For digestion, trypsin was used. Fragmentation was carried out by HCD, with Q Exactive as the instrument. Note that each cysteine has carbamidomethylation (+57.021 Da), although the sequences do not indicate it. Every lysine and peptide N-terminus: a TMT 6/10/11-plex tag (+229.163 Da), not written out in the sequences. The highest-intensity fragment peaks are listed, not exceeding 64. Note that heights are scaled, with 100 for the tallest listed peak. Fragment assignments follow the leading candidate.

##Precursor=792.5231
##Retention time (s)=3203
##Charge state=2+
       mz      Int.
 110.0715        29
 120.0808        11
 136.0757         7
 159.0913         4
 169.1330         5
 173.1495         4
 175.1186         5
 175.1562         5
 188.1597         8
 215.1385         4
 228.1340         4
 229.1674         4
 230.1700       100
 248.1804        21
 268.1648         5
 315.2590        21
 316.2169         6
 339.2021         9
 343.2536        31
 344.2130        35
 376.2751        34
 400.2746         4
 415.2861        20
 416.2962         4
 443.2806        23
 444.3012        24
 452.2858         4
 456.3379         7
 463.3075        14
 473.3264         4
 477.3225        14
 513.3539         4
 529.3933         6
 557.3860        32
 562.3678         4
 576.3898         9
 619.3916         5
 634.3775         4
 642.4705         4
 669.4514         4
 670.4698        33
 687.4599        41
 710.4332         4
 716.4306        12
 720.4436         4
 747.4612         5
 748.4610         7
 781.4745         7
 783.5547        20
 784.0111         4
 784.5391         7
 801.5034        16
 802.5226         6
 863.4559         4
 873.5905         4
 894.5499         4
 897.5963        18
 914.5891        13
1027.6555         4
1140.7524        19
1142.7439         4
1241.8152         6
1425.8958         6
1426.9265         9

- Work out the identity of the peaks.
  376.28: y1 | 477.32: y2 | 687.46: y4 | 801.50: y5 | 914.59: y6 | 1140.75: y8 | 343.25: b1 | 444.30: b2 | 557.39: b3 | 670.47: b4 | 783.55: b5 | 897.60: b6 | 669.45: y4-H2O | 562.37: y8-NH3++ | 315.26: a1 | 529.39: a3 | 642.47: a4 | 784.01: precursor-NH3++ | 215.14: internal TL | 228.13: internal LN | 230.17: tag ion

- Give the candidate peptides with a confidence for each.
  LTLILNPLTK [high, 90%]

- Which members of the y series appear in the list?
  y1, y2, y4, y5, y6 and y8.

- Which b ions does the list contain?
  b1, b2, b3, b4, b5 and b6.

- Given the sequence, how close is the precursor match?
  From the calculated m/z, 792.5287, an error of -7.0 ppm follows.